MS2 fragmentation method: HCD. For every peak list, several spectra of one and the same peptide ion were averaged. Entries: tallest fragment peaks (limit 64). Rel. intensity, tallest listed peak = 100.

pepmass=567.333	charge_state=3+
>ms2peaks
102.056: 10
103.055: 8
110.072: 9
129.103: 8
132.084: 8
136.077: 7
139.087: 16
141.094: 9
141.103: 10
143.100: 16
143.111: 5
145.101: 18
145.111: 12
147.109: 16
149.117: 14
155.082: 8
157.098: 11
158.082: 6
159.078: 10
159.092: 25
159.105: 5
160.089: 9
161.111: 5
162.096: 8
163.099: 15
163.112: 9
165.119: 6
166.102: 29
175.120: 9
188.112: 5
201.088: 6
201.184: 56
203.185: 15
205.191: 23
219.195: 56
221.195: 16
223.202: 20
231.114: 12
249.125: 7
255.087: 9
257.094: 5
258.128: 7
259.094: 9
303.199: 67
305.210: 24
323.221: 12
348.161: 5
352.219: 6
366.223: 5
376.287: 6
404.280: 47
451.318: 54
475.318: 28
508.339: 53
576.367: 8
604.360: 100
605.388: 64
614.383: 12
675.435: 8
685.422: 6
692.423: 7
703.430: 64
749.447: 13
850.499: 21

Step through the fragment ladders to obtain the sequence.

Precursor: m/z 567.333; charge: 3+; neutral mass: 1698.977 Da.

The y ladder begins at 19.018 (water plus a proton) and is read from the C-terminus:
y1 451.318: +432.300 = K(+304.21)
y2 508.339: +57.021 = G
y3 605.388: +97.049 = P
y4 692.423: +87.035 = S
y5 749.447: +57.024 = G
Step from the final y ion to the whole peptide (MH+): 950.54 = unidentified residues

b series | from N-terminus | start H+ (1.007):
b1 404.280: +403.273 = V with the terminal +304.21
b2 475.318: +71.038 = A
b3 604.360: +129.042 = E
b4 703.430: +99.070 = V
b5 850.499: +147.069 = F

Given the precursor mass, the b ion at 850.499 and the y ion at 749.447 break bonds that are 101.05 apart: T

The peptide that matches is (itraq8)-VAEVFTGSPGK(itraq8), with a calculated mass of 1698.977 Da.

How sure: 99%
Fragment annotation: 604.360: b3, 303.199: y3²⁺, 605.388: y3, 703.430: b4, 451.318: y1, 508.339: y2, 404.280: b1, 475.318: b2, 305.210: intact tag, 850.499: b5, 749.447: y5, 231.114: int FT-H2O, 159.078: int TG, 102.056: immonium E, 675.435: a4, 155.082: int PG, 576.367: a3, 692.423: y4, 249.125: int FT, 201.088: int AE, 685.422: b4-H2O, 376.287: a1, 366.223: y5-H2O²⁺